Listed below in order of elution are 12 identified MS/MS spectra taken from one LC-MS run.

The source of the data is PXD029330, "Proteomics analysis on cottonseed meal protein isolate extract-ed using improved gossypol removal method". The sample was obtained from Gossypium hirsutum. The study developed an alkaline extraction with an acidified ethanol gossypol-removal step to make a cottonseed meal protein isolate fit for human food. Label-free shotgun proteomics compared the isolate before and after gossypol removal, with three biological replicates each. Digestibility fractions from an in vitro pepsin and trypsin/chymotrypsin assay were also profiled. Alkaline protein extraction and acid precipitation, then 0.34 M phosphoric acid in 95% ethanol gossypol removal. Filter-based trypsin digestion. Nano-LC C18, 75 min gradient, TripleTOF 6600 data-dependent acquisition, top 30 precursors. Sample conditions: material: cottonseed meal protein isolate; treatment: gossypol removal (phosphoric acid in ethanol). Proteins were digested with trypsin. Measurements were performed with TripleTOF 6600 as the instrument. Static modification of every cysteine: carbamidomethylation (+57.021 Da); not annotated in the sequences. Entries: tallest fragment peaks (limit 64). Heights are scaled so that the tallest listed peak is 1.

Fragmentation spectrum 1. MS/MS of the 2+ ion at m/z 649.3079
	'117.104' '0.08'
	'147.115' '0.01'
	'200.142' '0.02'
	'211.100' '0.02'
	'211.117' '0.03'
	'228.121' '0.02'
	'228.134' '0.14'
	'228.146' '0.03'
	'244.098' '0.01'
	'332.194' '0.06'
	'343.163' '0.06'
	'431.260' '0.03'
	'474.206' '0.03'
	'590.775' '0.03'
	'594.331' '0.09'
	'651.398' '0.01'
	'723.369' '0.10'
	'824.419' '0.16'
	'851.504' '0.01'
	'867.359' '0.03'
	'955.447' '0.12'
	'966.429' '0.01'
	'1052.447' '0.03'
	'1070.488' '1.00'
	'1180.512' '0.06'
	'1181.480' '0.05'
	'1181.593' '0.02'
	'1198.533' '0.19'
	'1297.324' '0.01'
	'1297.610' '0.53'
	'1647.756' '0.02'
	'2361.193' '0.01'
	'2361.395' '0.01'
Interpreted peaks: 147.115 [y(1)] | 332.194 [y(3)] | 431.260 [y(4)] | 594.331 [y(5)] | 723.369 [y(6)] | 824.419 [y(7)] | 955.447 [y(8)] | 1070.488 [y(9)] | 1198.533 [y(10)] | 228.134 [b(2)] | 343.163 [b(3)] | 474.206 [b(4)] | 867.359 [b(7)] | 966.429 [b(8)] | 1180.512 [y(10)-H2O] | 590.775 [y(10)-H2O 2+] | 200.142 [a(2)] | 1297.610 [precursor]
Possible sequences:
#1 VQDMTEYVGQK, 0.99

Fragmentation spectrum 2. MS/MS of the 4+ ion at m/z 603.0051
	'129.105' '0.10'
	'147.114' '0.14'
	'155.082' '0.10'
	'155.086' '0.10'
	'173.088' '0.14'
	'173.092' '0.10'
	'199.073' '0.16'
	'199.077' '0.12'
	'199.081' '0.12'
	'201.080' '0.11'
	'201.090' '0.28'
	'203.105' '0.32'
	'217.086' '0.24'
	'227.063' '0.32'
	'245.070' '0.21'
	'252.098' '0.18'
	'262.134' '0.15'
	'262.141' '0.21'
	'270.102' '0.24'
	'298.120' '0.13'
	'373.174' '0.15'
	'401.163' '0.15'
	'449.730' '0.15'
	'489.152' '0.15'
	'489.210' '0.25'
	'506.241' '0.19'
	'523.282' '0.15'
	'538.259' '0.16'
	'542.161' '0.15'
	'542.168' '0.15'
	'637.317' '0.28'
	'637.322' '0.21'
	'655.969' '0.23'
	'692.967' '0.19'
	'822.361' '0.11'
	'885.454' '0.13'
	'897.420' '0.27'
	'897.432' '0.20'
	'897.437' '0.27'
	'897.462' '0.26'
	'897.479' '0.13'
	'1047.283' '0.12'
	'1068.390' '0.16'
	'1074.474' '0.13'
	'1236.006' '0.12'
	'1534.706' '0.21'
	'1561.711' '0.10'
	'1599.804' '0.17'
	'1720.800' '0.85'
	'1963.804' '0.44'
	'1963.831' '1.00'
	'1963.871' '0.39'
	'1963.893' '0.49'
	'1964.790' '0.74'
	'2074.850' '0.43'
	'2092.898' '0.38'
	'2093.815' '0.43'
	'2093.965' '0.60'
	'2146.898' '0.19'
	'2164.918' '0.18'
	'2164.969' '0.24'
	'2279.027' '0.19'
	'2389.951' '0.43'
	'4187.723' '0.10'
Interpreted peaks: 147.114 [y(1)] | 262.141 [y(2)] | 538.259 [y(4)] | 637.317 [y(5)] | 897.437 [y(7)] | 506.241 [y(8) 2+] | 1534.706 [y(12)] | 1720.800 [y(14)] | 2164.918 [y(18)] | 373.174 [y(3)-H2O] | 2146.898 [y(18)-H2O] | 1074.474 [y(18)-NH3 2+] | 227.063 [b(2)-H2O] | 542.168 [b(5)-H2O] | 217.086 [a(2)]
Possible sequences:
#1 EDAEDEGEEEKHNPYVFEDK, 0.90

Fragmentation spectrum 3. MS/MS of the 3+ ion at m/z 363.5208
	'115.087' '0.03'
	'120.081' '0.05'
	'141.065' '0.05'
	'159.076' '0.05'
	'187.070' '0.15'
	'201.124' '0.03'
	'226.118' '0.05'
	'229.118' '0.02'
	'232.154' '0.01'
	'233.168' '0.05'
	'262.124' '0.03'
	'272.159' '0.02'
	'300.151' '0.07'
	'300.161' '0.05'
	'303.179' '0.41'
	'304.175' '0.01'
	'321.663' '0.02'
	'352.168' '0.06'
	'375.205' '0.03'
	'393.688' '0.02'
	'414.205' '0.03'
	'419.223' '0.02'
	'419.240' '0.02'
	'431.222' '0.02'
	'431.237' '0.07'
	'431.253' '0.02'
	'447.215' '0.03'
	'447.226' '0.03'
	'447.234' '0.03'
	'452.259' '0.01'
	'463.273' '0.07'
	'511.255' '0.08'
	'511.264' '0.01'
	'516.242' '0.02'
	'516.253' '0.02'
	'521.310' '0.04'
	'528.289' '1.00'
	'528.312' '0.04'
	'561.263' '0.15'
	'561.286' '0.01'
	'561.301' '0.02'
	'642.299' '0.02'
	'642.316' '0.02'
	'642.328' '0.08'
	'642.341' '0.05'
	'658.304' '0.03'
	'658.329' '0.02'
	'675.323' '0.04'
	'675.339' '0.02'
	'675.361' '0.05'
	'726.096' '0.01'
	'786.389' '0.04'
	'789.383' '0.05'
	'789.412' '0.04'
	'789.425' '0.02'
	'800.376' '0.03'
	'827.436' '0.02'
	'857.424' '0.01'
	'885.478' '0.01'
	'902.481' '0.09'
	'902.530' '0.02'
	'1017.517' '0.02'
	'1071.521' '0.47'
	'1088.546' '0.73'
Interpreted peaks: 303.179 [y(3)] | 431.237 [y(4)] | 528.289 [y(5)] | 642.328 [y(6)] | 789.412 [y(7)] | 902.481 [y(8)] | 1017.517 [y(9)] | 187.070 [b(2)] | 300.151 [b(3)] | 447.226 [b(4)] | 561.263 [b(5)] | 658.329 [b(6)] | 786.389 [b(7)] | 857.424 [b(8)] | 414.205 [y(4)-NH3] | 511.264 [y(5)-NH3] | 159.076 [a(2)] | 272.159 [a(3)] | 1088.546 [precursor] | 201.124 [int. DI-CO] | 226.118 [int. PQ] | 229.118 [int. DI] | 375.205 [int. IFN] | 120.081 [imm F]
Possible sequences:
#1 ADIFNPQAGR, 0.99

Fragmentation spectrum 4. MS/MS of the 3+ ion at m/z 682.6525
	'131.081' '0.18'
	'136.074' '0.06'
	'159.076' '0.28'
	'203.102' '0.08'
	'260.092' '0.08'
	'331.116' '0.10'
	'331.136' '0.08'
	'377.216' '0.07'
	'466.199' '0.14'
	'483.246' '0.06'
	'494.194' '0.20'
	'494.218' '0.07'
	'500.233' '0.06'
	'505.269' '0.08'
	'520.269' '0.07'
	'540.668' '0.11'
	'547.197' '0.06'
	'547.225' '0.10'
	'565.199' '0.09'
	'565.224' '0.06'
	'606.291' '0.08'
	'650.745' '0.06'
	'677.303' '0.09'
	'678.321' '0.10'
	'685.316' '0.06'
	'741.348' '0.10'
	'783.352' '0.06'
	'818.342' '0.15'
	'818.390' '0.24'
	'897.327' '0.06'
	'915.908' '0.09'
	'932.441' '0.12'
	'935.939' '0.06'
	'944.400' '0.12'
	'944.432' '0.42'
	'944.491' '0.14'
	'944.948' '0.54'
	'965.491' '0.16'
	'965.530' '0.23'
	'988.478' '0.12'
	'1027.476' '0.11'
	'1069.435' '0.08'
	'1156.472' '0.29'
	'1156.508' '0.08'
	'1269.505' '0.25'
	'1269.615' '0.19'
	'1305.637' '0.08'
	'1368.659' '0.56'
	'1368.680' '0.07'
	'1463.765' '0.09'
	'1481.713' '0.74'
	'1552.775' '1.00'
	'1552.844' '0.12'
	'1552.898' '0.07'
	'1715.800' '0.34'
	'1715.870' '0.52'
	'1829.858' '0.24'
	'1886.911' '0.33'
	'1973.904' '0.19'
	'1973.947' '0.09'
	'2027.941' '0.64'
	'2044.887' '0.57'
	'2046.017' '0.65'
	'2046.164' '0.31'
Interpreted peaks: 377.216 [y(3)] | 606.291 [y(5)] | 1156.508 [y(10)] | 1368.659 [y(12)] | 1481.713 [y(13)] | 1552.775 [y(14)] | 944.432 [y(17) 2+] | 159.076 [b(2)] | 494.194 [b(5)] | 565.224 [b(6)] | 678.321 [b(7)] | 935.939 [y(17)-NH3 2+] | 547.225 [b(6)-H2O] | 131.081 [a(2)] | 466.199 [a(5)] | 136.074 [imm Y]
Possible sequences:
#1 ASGDYAIVISHNPDNDTTR, 0.90

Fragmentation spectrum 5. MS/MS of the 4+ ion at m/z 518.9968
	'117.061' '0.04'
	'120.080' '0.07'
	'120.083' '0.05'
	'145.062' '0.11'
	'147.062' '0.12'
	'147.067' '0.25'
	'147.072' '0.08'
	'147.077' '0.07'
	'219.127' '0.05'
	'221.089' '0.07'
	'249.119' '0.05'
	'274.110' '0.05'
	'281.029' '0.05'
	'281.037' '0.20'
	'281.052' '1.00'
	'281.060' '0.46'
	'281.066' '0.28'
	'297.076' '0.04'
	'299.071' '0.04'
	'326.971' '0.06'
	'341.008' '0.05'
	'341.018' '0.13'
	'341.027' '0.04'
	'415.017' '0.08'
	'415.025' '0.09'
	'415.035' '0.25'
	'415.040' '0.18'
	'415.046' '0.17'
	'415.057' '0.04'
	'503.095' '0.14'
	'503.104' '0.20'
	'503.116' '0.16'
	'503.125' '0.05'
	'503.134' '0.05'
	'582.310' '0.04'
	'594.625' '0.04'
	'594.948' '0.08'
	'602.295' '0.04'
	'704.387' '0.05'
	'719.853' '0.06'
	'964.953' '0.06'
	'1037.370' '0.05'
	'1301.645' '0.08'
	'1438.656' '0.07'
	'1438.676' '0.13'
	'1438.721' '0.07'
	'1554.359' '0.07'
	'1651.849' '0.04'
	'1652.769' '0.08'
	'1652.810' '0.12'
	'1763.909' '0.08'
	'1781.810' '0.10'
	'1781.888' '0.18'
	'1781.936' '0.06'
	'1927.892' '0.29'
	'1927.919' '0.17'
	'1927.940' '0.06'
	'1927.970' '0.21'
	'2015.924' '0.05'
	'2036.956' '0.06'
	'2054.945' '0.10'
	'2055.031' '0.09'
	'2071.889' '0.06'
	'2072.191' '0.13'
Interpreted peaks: 1301.645 [y(12)] | 1438.676 [y(13)] | 719.853 [y(13) 2+] | 1652.810 [y(15)] | 1781.888 [y(16)] | 594.625 [y(16) 3+] | 964.953 [y(17) 2+] | 2015.924 [y(18)] | 145.062 [b(2)] | 120.080 [imm F]
Possible sequences:
#1 GSFETIHVQDAAGHEFATR, 0.90

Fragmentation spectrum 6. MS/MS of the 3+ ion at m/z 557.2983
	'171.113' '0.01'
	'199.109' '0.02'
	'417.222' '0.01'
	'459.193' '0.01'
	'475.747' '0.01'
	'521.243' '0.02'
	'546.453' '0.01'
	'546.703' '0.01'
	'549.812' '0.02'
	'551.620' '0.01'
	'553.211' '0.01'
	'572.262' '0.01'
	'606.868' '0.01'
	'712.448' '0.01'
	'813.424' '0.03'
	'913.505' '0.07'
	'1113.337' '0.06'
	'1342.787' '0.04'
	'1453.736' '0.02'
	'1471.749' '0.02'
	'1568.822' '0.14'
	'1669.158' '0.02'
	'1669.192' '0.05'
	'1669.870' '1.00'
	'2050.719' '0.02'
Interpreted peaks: 913.505 [y(8)] | 549.812 [y(10) 2+] | 199.109 [b(2)] | 459.193 [b(4)] | 171.113 [a(2)] | 551.620 [precursor-NH3 3+]
Possible sequences:
#1 TPEMIGKPELENLAK, 0.90

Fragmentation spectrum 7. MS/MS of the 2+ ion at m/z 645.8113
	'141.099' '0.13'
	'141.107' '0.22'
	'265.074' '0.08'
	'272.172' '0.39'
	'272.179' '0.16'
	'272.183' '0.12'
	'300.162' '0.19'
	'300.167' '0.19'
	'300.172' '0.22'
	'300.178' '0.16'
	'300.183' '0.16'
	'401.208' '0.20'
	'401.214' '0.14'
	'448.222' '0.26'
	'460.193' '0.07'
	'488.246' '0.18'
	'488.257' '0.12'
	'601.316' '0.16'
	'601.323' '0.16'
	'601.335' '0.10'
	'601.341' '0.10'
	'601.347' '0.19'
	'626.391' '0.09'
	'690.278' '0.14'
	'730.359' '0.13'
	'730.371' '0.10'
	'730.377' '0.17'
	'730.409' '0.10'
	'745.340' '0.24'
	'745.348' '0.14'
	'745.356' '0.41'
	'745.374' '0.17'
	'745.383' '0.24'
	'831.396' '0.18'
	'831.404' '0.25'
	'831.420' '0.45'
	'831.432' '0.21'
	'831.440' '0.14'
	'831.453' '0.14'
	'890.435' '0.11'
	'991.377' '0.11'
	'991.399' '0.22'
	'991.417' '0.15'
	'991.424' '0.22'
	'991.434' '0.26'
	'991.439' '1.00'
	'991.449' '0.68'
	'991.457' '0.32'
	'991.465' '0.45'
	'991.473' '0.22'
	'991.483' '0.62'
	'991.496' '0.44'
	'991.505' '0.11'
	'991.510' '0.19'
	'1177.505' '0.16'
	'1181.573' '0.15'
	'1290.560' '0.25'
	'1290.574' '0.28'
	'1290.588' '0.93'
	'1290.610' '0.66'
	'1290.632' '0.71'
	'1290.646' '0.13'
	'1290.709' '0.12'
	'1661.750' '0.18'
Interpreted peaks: 401.214 [y(3)] | 488.246 [y(4)] | 601.335 [y(5)] | 730.371 [y(6)] | 831.420 [y(7)] | 991.449 [y(8)] | 300.172 [b(2)] | 272.179 [a(2)] | 1290.610 [precursor]
Possible sequences:
#1 LWCTELSPER, 0.90

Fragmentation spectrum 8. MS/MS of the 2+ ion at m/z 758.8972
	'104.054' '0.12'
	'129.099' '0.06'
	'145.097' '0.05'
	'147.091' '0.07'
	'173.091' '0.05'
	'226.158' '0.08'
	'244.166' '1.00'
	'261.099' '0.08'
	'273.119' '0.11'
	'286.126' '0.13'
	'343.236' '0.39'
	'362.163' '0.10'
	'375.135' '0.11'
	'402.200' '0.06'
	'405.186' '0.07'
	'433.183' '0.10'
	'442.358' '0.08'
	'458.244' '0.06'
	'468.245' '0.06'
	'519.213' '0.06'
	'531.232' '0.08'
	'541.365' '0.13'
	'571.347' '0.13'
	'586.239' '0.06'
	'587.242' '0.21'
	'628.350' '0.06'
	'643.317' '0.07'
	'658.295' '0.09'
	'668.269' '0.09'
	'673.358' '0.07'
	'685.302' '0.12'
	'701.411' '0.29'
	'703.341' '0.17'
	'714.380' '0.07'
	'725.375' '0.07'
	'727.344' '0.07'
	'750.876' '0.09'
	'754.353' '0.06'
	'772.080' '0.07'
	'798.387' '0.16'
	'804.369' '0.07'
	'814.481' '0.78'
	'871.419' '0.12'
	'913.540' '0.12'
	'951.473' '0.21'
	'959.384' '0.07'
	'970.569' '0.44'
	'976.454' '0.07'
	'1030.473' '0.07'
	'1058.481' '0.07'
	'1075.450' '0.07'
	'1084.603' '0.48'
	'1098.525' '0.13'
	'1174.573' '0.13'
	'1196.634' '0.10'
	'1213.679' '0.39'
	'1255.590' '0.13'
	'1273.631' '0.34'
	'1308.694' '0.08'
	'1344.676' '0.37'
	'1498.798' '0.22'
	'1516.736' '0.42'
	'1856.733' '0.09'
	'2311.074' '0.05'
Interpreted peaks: 244.166 [y(2)] | 343.236 [y(3)] | 541.365 [y(5)] | 701.411 [y(6)] | 814.481 [y(7)] | 913.540 [y(8)] | 970.569 [y(9)] | 1084.603 [y(10)] | 1213.679 [y(11)] | 1344.676 [y(12)] | 173.091 [b(2)] | 433.183 [b(4)] | 1174.573 [b(11)] | 1273.631 [b(12)] | 1196.634 [y(11)-NH3] | 714.380 [y(13)-H2O 2+] | 286.126 [b(3)-H2O] | 586.239 [b(6)-H2O] | 685.302 [b(7)-H2O] | 798.387 [b(8)-H2O] | 959.384 [b(9)-NH3] | 1058.481 [b(10)-NH3] | 145.097 [a(2)] | 375.135 [int. MEN] | 458.244 [int. CVVV] | 104.054 [imm M]
Possible sequences:
#1 ATMENGVLCVVVPK, 0.99

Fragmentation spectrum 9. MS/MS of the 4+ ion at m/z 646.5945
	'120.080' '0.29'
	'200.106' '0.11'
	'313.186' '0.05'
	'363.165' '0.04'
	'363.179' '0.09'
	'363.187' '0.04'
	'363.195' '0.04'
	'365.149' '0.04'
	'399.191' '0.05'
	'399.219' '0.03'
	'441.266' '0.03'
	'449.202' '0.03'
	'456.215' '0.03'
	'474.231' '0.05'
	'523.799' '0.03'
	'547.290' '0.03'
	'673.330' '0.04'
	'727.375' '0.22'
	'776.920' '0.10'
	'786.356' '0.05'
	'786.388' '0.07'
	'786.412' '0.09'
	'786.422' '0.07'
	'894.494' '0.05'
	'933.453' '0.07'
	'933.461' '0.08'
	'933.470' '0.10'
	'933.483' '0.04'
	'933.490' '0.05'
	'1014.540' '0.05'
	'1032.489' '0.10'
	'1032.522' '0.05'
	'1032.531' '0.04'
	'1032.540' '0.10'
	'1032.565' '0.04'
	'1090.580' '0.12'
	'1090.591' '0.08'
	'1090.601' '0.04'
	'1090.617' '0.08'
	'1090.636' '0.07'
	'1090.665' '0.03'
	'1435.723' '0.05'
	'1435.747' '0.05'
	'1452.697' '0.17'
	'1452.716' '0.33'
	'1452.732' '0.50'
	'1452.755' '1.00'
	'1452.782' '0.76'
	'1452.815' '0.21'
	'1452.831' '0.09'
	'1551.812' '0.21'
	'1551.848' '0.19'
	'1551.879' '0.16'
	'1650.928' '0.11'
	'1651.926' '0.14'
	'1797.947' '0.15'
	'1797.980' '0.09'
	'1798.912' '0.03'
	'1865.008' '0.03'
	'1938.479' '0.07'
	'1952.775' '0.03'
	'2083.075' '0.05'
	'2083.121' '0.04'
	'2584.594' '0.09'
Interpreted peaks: 547.290 [y(5)] | 1090.591 [y(10)] | 1452.755 [y(14)] | 1551.812 [y(15)] | 1650.928 [y(16)] | 1797.980 [y(17)] | 2083.075 [y(20)] | 200.106 [b(2)] | 313.186 [b(3)] | 786.388 [b(8)] | 933.470 [b(9)] | 1032.540 [b(10)] | 1435.723 [y(14)-NH3] | 1014.540 [b(10)-H2O] | 363.179 [int. PAGH] | 120.080 [imm F] | 1651.926 [y(16) iso1]
Possible sequences:
#1 AQLSTGDIFVVPAGHPVTFVASQNK, 0.90

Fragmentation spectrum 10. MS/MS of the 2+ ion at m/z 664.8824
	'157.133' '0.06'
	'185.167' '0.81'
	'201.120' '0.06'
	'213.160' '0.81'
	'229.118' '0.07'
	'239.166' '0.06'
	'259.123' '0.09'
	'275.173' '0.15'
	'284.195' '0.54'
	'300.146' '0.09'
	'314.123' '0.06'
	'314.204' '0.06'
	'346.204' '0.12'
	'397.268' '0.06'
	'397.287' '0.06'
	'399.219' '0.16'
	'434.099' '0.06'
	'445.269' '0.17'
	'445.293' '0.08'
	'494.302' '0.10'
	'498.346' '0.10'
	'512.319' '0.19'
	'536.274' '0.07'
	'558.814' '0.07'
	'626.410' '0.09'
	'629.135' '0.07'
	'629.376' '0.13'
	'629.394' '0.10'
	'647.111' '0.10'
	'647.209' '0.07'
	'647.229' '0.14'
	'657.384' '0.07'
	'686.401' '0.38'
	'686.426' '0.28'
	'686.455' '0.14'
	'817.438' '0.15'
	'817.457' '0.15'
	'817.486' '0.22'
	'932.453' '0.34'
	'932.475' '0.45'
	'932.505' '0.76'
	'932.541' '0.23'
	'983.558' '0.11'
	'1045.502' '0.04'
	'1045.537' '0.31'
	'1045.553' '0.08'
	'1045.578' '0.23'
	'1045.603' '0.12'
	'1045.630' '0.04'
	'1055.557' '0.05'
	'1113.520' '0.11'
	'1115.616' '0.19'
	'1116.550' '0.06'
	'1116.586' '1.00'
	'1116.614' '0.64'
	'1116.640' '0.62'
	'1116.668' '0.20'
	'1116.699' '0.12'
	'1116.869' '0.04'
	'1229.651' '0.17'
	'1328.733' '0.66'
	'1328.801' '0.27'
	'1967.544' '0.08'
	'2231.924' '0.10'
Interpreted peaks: 275.173 [y(3)] | 346.204 [y(4)] | 445.269 [y(5)] | 629.394 [y(7)] | 686.426 [y(8)] | 817.457 [y(9)] | 932.475 [y(10)] | 1045.578 [y(11)] | 1116.614 [y(12)] | 558.814 [y(12) 2+] | 213.160 [b(2)] | 284.195 [b(3)] | 397.287 [b(4)] | 983.558 [b(10)] | 201.120 [y(2)-NH3] | 494.302 [b(5)-H2O] | 185.167 [a(2)]
Possible sequences:
#1 VIALDMGALVAGAK, 0.99

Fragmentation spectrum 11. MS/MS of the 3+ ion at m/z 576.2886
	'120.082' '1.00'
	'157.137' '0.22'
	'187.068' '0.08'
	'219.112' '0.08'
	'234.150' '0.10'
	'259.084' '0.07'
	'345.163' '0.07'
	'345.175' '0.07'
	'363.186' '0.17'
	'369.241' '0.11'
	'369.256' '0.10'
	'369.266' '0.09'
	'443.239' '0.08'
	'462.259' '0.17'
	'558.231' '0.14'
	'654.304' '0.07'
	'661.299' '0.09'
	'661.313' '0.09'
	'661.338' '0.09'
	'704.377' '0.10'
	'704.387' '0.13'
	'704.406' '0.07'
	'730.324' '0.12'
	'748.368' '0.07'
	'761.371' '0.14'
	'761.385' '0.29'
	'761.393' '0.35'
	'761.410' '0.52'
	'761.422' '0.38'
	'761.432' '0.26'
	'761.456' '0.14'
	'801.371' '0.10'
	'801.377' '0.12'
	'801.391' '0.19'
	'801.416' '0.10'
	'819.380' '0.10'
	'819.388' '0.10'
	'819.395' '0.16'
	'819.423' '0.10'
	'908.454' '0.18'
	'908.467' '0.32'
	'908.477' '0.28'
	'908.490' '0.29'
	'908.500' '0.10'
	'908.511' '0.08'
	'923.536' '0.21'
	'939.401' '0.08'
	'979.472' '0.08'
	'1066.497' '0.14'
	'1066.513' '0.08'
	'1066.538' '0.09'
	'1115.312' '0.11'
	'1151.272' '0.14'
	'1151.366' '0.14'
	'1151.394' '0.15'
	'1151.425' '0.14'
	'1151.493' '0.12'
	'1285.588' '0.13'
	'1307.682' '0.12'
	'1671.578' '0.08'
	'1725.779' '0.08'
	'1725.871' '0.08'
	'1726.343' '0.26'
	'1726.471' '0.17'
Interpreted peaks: 363.186 [y(3)] | 462.259 [y(4)] | 704.387 [y(6)] | 761.410 [y(7)] | 908.477 [y(8)] | 1066.538 [y(10)] | 661.313 [b(6)] | 819.388 [b(8)] | 345.175 [y(3)-H2O] | 819.395 [y(15)-H2O 2+] | 801.377 [b(8)-H2O] | 120.082 [imm F]
Possible sequences:
#1 ALEEAFSAFGEIVESK, 0.90

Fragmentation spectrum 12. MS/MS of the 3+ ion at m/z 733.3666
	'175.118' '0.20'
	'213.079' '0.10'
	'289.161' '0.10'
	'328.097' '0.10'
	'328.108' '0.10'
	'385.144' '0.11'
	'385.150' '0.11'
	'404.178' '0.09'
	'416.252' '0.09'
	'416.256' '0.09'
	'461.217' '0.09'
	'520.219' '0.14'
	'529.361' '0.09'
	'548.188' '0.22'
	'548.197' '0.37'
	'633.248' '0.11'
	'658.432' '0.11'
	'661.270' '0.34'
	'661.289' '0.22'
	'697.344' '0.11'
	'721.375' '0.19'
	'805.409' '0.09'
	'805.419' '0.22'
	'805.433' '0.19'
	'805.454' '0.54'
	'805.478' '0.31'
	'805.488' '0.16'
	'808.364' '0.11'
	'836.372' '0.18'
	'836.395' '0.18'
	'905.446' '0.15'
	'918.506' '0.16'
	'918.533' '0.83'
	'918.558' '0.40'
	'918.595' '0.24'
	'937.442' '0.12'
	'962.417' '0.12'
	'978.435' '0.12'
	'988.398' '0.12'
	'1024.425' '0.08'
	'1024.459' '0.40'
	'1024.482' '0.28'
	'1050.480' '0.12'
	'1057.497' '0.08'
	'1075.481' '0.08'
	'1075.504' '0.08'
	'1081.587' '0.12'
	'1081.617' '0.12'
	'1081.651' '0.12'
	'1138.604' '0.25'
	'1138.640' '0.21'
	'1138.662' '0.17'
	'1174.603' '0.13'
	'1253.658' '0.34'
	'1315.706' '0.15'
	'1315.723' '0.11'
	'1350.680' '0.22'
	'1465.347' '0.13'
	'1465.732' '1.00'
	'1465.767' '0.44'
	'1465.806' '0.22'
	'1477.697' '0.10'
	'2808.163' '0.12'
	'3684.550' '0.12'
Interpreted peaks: 175.118 [y(1)] | 289.161 [y(2)] | 461.217 [y(4)] | 721.375 [y(6)] | 836.395 [y(7)] | 937.442 [y(8)] | 1024.459 [y(9)] | 1174.603 [b(11)] | 1477.697 [b(14)]
Possible sequences:
#1 GILGYVDEDLVSTDFIGDNR, 0.90
Likely interfering peptide: DPDGYIFELIQR/2 at m/z 733.37, with 548.197 [b(5)] | 661.289 [b(6)] | 805.454 [y(6)] | 1050.480 [b(9)] | 1253.658 [y(10)]